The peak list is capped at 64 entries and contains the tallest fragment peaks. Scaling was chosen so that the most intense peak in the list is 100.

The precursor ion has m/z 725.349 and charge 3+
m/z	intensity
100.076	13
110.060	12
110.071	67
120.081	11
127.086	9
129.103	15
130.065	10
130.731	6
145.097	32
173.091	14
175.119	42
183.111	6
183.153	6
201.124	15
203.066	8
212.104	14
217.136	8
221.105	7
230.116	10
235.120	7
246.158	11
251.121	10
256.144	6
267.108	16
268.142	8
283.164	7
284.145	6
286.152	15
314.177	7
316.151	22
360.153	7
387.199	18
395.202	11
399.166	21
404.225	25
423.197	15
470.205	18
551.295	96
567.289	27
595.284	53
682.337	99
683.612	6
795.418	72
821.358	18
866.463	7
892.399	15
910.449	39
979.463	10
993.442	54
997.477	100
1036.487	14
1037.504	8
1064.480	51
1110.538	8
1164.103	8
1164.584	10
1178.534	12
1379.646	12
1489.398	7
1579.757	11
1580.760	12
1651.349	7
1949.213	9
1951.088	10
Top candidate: ATGVEHPWDAISDLMFTQR
ID confidence: almost certain
Chemical formula: C96H144N26O30S | Matched intensity: 77% | Bond coverage: 12 of 18 | Measured neutral mass: 2173.025 Da | Residues the ladder does not order: A1-T2, V4-H6, P7-D9, T17-Q18
Marked peaks: [(110.071, "Imm-H"), (120.081, "Imm-F"), (145.097, "a2"), (173.091, "b2"), (175.119, "y1"), (183.111, "int(IS-H2O)"), (201.124, "int(IS)"), (203.066, "int(SD)"), (212.104, "b3-H2O"), (230.116, "b3"), (235.120, "int(HP)"), (267.108, "int(EH)"), (286.152, "y2-NH3"), (316.151, "int(ISD)"), (387.199, "y3-NH3"), (399.166, "int(PWD)"), (404.225, "y3"), (423.197, "int(GVEH)"), (470.205, "int(PWDA)"), (551.295, "y4"), (567.289, "a6"), (595.284, "b6"), (682.337, "y5"), (795.418, "y6"), (910.449, "y7"), (979.463, "y8-H2O"), (993.442, "b9"), (997.477, "y8"), (1036.487, "a10"), (1064.480, "b10"), (1579.757, "y13"), (1580.760, "y13 isotope")]

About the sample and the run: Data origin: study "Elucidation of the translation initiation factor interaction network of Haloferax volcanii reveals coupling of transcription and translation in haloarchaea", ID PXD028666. Species of origin: Haloferax volcanii. The sample: material: cytoplasmic extract, nickel affinity eluate; extract: His6-tag co-affinity isolation, tryptic digest. Protease: trypsin. MS/MS on LTQ Orbitrap Velos, fragmentation by HCD.